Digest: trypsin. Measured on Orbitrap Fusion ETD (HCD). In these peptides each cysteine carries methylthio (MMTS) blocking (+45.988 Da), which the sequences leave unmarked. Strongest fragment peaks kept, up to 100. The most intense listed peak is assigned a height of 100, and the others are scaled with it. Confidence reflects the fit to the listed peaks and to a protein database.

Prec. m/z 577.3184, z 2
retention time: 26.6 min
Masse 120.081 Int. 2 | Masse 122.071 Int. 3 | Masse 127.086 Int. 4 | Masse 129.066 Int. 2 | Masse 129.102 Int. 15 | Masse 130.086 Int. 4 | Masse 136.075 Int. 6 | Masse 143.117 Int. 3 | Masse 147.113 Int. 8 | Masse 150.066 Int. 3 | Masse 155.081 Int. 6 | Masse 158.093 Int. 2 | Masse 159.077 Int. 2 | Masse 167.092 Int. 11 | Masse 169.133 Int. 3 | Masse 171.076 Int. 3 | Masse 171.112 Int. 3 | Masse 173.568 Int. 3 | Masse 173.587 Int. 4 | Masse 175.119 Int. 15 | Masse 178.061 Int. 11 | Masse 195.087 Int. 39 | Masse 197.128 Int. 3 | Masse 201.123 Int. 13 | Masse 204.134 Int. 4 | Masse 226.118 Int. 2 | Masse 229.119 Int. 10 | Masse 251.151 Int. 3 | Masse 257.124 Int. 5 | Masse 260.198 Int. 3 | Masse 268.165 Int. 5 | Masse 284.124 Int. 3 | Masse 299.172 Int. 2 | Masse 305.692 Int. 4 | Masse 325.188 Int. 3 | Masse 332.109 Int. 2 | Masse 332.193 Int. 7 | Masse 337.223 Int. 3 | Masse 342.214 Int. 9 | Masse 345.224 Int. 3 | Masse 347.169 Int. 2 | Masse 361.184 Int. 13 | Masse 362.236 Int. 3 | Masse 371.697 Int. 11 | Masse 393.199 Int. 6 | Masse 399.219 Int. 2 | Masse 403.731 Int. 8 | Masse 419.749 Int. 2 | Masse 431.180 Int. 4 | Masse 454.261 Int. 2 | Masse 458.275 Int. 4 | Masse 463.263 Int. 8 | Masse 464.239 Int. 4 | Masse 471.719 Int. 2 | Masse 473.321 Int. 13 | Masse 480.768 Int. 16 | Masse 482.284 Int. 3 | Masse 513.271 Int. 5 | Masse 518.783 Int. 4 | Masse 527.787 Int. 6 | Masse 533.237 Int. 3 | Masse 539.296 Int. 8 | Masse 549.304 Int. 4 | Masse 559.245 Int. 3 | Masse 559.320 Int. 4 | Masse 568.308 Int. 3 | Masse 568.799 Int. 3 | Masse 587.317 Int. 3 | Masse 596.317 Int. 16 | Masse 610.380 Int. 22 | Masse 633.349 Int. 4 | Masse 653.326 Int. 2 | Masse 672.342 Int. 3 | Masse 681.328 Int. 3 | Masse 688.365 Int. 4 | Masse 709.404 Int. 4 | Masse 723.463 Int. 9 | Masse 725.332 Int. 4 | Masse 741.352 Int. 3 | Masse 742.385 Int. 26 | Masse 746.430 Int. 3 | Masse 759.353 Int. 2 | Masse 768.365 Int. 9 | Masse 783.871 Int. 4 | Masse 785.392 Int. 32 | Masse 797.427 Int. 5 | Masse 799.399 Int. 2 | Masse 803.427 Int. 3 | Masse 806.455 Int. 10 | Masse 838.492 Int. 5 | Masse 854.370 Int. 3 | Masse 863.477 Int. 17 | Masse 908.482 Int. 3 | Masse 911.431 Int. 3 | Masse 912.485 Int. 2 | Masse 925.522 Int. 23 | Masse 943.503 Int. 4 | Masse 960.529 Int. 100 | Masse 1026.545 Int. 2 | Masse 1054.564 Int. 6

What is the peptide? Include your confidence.
VESDIHGLRK
Confidence in the match: 0.99

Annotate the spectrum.
129.102 y1-H2O, 130.086 y1-NH3, 147.113 y1, 201.123 a2, 229.119 b2, 305.692 y5^2, 332.109 internal ESD, 362.236 y6^2, 419.749 y7^2, 431.180 b4, 454.261 y8-H2O^2, 463.263 y8^2, 473.321 y4, 518.783 y9-H2O^2, 527.787 y9^2, 610.380 y5, 653.326 a6, 681.328 b6, 723.463 y6, 838.492 y7, 925.522 y8, 1054.564 y9

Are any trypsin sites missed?
1, C-terminal to R9.